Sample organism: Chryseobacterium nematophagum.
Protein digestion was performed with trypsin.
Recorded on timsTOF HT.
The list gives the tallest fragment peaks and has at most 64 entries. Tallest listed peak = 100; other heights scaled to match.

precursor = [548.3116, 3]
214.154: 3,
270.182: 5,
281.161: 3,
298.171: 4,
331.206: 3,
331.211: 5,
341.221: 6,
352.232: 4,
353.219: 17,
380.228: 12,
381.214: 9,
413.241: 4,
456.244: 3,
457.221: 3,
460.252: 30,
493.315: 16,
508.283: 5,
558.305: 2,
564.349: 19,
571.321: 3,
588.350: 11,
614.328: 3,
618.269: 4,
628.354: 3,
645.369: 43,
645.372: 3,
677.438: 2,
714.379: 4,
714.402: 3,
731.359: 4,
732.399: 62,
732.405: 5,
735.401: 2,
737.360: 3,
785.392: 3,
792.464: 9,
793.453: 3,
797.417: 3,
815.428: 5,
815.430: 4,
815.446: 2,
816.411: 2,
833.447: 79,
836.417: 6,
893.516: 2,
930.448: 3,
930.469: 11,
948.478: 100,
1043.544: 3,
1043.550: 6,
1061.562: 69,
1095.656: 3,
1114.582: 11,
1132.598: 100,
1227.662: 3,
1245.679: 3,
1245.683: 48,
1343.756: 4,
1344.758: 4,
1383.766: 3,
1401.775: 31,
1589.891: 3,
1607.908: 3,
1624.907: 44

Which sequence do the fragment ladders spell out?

From precursor m/z 548.3116 and charge 3+, the neutral mass comes to 1641.913 Da.

Reading the y ions from the C-terminus, with water plus a proton (19.018) as the start:
y 331.206: +312.188 = a gap consistent with R + R
y 460.252: +129.046 = E
y 588.350: +128.098 = K
y 645.369: +57.019 = G
y 732.399: +87.030 = S
y 833.447: +101.048 = T
y 948.478: +115.031 = D
y 1061.562: +113.084 = L/I
y 1132.598: +71.036 = A
y 1245.679: +113.081 = L/I
y 1344.758: +99.079 = V
y 1401.775: +57.017 = G
Final y -> MH+: 241.15 = perhaps L/I + Q (order unknown)

Reading, N- to C-terminus: (241.15 Da)GVLALDTSGKE(312.188 Da) (unresolved stretches are given as masses). I and L are not distinguished.

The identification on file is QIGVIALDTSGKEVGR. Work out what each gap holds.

241.15 Da is QI, whose residues add up to 241.143.
312.188 Da is VGR, whose residues add up to 312.191.
The peptide's calculated mass is 1641.905 Da.

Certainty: 0.99
Fragment matches:
y11 1132.598
y9 948.478
y8 833.447
y10 1061.562
y7 732.399
y6 645.369
y14 1401.775
y4 460.252
b6-H2O 564.349
b5-H2O 493.315
b4-H2O 380.228
y11-H2O 1114.582
y5 588.350
y9-H2O 930.469
b8-H2O 792.464
b4-NH3 381.214
y10-H2O 1043.550
int. GVIA 341.221
int. IGV 270.182
y13 1344.758
int. IALD 413.241
y8-H2O 815.430
y14-H2O 1383.766
y12-H2O 1227.662
y5-NH3 571.321
b3-H2O 281.161
y12 1245.679
b8-NH3 793.453
y3 331.206
a2 214.154
b7-H2O 677.438
b9-H2O 893.516